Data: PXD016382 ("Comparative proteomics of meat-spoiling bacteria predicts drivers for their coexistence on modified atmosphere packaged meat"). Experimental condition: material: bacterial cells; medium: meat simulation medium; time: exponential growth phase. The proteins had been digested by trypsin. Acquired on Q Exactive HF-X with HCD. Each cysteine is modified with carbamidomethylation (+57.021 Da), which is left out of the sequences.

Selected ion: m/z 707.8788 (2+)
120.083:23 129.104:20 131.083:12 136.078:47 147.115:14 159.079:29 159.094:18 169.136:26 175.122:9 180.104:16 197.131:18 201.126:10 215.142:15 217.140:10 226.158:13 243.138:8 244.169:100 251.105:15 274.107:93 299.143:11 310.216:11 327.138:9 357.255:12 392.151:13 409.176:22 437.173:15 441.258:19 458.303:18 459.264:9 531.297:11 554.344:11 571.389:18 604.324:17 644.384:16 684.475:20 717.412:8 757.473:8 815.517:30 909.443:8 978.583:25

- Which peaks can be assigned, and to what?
  y1	147.115
y2	244.169
y3	357.255
y4	458.303
y5	571.389
y6	684.475
y7	815.517
y8	978.583
b2	159.079
b3	274.107
b4	437.173
y1-H2O	129.104
y2-H2O	226.158
a2	131.083
a4	409.176
int. IT-H2O	197.131
int. IT	215.142
int. YY-CO	299.143
int. YY	327.138
Y immonium	136.078

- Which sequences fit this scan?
  TGDYYMIITIPK
Estimated confidence: 0.99

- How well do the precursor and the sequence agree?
  The theoretical m/z is 707.8680, which gives an error of +15.3 ppm.

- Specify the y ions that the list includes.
  y1, y2, y3, y4, y5, y6, y7 and y8.

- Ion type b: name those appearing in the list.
  b2, b3 and b4.